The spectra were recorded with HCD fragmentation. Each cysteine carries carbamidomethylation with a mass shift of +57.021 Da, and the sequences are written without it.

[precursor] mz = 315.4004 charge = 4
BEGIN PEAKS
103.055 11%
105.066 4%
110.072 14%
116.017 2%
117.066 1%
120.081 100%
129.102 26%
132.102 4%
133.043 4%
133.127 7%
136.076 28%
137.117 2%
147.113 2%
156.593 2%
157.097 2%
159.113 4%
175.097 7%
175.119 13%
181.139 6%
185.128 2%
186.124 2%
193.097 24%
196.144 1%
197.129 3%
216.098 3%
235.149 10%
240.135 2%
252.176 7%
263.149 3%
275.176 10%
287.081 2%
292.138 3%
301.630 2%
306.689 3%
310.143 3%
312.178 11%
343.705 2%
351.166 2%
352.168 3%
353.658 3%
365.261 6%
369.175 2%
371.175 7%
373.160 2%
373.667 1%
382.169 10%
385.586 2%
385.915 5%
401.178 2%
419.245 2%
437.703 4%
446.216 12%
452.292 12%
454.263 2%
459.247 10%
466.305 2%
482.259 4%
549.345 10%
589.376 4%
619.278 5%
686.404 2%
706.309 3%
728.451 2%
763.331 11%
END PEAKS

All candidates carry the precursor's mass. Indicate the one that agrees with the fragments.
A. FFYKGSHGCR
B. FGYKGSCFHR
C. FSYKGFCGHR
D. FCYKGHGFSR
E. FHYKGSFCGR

The peptide is FGYKGSCFHR (B).

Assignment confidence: 99%
Annotated peaks: 110.072 [immonium H], 120.081 [immonium F], 133.043 [immonium C(cam)], 136.076 [immonium Y], 156.593 [y2^2+], 175.119 [y1], 186.124 [int(KG)], 301.630 [y4-NH3^2+], 310.143 [y4^2+], 312.178 [y2], 352.168 [y8^3+], 353.658 [y5^2+], 371.175 [y9^3+], 373.160 [y6-H2O^2+], 382.169 [y6^2+], 437.703 [y7-NH3^2+], 446.216 [y7^2+], 459.247 [y3], 619.278 [y4], 706.309 [y5], 763.331 [y6]